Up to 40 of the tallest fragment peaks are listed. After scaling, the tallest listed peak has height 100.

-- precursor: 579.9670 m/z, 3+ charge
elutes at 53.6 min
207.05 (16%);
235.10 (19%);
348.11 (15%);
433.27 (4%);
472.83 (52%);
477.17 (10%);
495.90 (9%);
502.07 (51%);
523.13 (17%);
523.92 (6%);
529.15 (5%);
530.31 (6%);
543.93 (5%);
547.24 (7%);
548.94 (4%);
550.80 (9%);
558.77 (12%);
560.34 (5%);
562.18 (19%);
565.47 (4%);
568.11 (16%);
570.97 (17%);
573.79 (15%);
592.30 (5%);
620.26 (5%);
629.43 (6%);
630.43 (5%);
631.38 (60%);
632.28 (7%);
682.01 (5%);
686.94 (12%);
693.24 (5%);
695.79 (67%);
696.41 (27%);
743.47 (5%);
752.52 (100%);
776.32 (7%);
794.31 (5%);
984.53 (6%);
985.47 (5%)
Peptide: SFLEDTTPARDEK[TMT6plex]
Confidence: 0.99
Calculated monoisotopic mass: 1736.8784 Da | Mass error: +0.5 ppm | Taxon: Homo sapiens | Residues whose order the peaks leave open: S1-F2, P8-R10, D11-E12
Ion assignments:
* 752.52 = y11 2+
* 695.79 = y10 2+
* 631.38 = y9 2+
* 472.83 = y6 2+
* 502.07 = y11 3+
* 235.10 = b2
* 523.13 = y7 2+
* 207.05 = a2
* 573.79 = y8 2+
* 348.11 = b3
* 686.94 = y10-H2O 2+
* 477.17 = b4
* 550.80 = b10-H2O 2+
* 743.47 = y11-H2O 2+
* 693.24 = b6
* 592.30 = b5
* 620.26 = y3
* 682.01 = b12 2+
* 794.31 = b7

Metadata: The biological material was derived from Homo sapiens. Sample conditions: strain: SH-SY5Y; material: cell lysate; extract: streptavidin enrichment of probe-labelled proteins. For digestion, trypsin was used. Fragmentation was carried out by CID, with Orbitrap Fusion Lumos as the instrument. Expect fragment mass errors of up to 0.5 m/z.